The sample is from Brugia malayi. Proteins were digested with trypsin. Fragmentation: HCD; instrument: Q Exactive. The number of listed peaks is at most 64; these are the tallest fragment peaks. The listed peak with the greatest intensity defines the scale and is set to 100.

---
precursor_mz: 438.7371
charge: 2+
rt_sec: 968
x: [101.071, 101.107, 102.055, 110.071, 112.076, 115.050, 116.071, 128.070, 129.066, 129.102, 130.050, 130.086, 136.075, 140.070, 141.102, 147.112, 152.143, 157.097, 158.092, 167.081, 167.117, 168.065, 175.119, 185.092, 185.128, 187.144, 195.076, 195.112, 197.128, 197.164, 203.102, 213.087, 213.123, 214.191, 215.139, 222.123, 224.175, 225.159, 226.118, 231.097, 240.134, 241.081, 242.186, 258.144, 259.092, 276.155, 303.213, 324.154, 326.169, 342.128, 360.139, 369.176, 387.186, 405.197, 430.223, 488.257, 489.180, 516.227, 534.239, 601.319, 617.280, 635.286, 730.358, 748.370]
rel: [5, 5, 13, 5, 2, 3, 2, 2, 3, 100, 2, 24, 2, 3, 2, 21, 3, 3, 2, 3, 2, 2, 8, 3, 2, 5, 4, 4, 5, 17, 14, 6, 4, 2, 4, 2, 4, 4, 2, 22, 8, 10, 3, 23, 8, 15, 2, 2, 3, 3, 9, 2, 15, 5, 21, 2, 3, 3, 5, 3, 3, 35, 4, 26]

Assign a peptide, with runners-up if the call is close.
1. KITEEEK (confidence 0.98)

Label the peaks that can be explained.
101.107 → a1
102.055 → imm(E)
129.102 → y1-18
130.086 → y1-17
147.112 → y1
187.144 → internal IT-28
197.128 → internal IT-18
203.102 → internal TE-28
213.087 → internal TE-18
214.191 → a2
215.139 → internal IT
224.175 → b2-18
225.159 → b2-17
231.097 → internal TE
241.081 → internal EE-18
242.186 → b2
258.144 → y2-18
259.092 → internal EE
276.155 → y2
342.128 → internal TEE-18
360.139 → internal TEE
387.186 → y3-18
405.197 → y3
430.223 → prec-17(2+)
489.180 → internal TEEE
516.227 → y4-18
534.239 → y4
601.319 → b5
617.280 → y5-18
635.286 → y5
730.358 → b6
748.370 → y6

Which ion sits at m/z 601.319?
Identity of m/z 601.319: b5 - the first 5 residues (KITEE), charge 1+.

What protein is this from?
60S ribosomal protein L13 (bma-rpl-13, A0A1S0T0D4), residues 168 to 174; the same sequence is also encoded elsewhere (other genes: 1).

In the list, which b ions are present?
b2, b5 and b6.